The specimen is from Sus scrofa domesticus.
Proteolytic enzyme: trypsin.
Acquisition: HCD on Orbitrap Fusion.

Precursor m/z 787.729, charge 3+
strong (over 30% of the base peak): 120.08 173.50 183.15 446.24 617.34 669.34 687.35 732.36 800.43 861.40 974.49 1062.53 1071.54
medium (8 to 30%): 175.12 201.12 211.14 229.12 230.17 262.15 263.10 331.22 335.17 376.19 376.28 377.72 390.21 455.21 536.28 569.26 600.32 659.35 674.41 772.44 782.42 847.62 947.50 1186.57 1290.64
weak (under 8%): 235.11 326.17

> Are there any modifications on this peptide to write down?
Yes, the peptide bears a TMT 6/10/11-plex tag on the N-terminus.

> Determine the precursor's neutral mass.
Neutral mass = 3 × (m/z − 1.00728) = 2360.165 Da.

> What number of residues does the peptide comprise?
Residue count: 19.

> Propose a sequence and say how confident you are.
* (tmt)-TDPGSIFDIDPLEDNIQSR [0.99]

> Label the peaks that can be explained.
m/z 175.12: y1
m/z 262.15: y2
m/z 390.21: y3
m/z 617.34: y5
m/z 732.36: y6
m/z 861.40: y7
m/z 974.49: y8
m/z 1071.54: y9
m/z 536.28: y9^2
m/z 1186.57: y10
m/z 331.22: b1
m/z 446.24: b2
m/z 600.32: b4
m/z 687.35: b5
m/z 800.43: b6
m/z 947.50: b7
m/z 1062.53: b8
m/z 1290.64: b10
m/z 669.34: b5-H2O
m/z 782.42: b6-H2O
m/z 659.35: a5
m/z 772.44: a6
m/z 183.15: internal-PL-CO
m/z 201.12: internal-SI
m/z 211.14: internal-PL
m/z 229.12: internal-DI
m/z 235.11: internal-FD-CO
m/z 263.10: internal-FD
m/z 326.17: internal-IDP
m/z 376.19: internal-IFD
m/z 455.21: internal-DPLE
m/z 569.26: internal-PLEDN
m/z 120.08: immonium F
m/z 230.17: tag ion

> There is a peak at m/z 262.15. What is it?
The ion y2 accounts for m/z 262.15: the last 2 residues (SR), charge 1+.

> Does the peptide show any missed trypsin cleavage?
None were missed.

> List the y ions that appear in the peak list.
y1, y2, y3, y5, y6, y7, y8, y9 and y10.

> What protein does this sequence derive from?
Nebulette (NEBL, A0A8D1UAW1), residues 845 to 863; it is shared, with other genes numbering 3.